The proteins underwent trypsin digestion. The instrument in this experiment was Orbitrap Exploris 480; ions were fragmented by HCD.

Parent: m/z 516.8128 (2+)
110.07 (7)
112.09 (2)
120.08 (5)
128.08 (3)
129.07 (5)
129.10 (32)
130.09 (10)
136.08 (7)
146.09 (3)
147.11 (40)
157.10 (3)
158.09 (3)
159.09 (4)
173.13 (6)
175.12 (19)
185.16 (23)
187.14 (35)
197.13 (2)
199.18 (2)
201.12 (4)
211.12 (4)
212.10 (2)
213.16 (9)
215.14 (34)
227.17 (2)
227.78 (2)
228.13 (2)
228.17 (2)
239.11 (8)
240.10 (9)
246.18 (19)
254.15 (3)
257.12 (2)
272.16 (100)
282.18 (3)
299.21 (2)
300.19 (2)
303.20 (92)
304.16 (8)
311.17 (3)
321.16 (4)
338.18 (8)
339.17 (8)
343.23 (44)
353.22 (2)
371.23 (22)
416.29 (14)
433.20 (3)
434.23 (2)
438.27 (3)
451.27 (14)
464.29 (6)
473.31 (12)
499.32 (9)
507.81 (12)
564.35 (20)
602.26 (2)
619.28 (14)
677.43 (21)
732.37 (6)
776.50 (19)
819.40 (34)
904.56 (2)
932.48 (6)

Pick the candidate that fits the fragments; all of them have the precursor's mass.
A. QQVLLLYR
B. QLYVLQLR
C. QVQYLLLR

The answer is A. Matching the b and y ions to the spectrum gives 8 for A, 2 for B and 4 for C.

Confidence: 0.99
Matched peaks: {"imm R-NH3": 112.09, "imm Y": 136.08, "y1-NH3": 158.09, "y1": 175.12, "b2-H2O": 239.11, "b2-NH3": 240.10, "b2": 257.12, "y2-NH3": 321.16, "y2": 338.18, "b3-NH3": 339.17, "y3": 451.27, "p-H2O^2": 507.81, "y4": 564.35, "y5": 677.43, "y6": 776.50, "y7": 904.56}